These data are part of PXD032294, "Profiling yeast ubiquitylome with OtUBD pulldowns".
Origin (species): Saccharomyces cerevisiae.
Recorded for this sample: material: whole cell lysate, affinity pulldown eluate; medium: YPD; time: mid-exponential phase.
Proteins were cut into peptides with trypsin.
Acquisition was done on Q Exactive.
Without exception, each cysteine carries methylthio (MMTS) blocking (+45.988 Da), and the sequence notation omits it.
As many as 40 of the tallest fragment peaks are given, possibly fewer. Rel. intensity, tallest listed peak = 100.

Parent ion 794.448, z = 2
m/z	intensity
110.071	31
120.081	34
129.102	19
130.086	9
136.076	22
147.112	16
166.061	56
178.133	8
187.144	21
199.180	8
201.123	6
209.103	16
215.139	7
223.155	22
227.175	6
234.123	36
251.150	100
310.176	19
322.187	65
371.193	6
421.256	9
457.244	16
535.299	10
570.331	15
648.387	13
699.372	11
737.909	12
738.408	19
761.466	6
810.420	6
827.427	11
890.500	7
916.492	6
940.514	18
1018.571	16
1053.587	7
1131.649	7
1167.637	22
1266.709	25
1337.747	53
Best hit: IHAVNLLQELFYK
Confidence: firm
Modifications: none | Monoisotopic mass: 1586.8821 Da | Matched intensity: 81% | Protein match: eIF-2-alpha kinase activator GCN1 (GCN1, P33892) | Location: 568-580 | Taxon: Saccharomyces cerevisiae | Precursor neutral mass: 1586.881 Da | Residues the ladder does not order: none
Fragment ions: y1 (147.11), y2 (310.18), y3 (457.24), y4 (570.33), y5 (699.37), y6 (827.43), y7 (940.51), y8 (1053.59), y9 (1167.64), y10 (1266.71), y11 (1337.75), y12²⁺ (737.91), b2 (251.15), b3 (322.19), b4 (421.26), b5 (535.30), b6 (648.39), b7 (761.47), b9 (1018.57), b10 (1131.65), y1-H2O (129.10), y1-NH3 (130.09), a2 (223.16), LL-CO internal (199.18), HA internal (209.10), LL internal (227.18), LQE internal (371.19), H immonium (110.07), F immonium (120.08), Y immonium (136.08), y12²⁺ iso1 (738.41)